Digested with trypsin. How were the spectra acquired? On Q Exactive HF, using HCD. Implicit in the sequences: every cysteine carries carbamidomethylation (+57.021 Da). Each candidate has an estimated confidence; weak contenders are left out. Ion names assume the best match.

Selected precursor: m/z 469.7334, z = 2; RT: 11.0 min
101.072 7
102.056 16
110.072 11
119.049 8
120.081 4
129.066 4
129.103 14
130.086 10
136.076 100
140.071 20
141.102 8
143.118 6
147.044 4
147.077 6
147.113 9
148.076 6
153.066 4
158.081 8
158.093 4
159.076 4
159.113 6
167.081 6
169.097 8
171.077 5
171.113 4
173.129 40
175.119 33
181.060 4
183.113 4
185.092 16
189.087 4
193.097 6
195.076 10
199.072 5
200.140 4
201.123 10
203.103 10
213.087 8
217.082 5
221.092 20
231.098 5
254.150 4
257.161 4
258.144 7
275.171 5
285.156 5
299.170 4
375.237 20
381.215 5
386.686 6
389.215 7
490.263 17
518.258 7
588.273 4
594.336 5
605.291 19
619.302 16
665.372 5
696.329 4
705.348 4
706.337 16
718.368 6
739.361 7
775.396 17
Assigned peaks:
y1 +K 147.113
y2 +Q 275.171
y3 +N 389.215
y4 +E 518.258
y5 +T 619.302
y6 +V 718.368
y7 +G 775.396
b2 +YG 221.092
y1-H2O 129.103
y1-NH3 130.086
y2-H2O 257.161
y2-NH3 258.144
a2 193.097
Imm-Q 101.072
Imm-E 102.056
Imm-Y 136.076
Call: YGVTENQK
Reliability: near certain
Could also be: n/a
Mods: none | Chemical formula: C40H63N11O15 | Calculated monoisotopic mass: 937.4505 Da | Error: +1.8 ppm | Intensity explained: 38% | Bonds covered: 7 of 7 | Measured neutral mass: 937.452 Da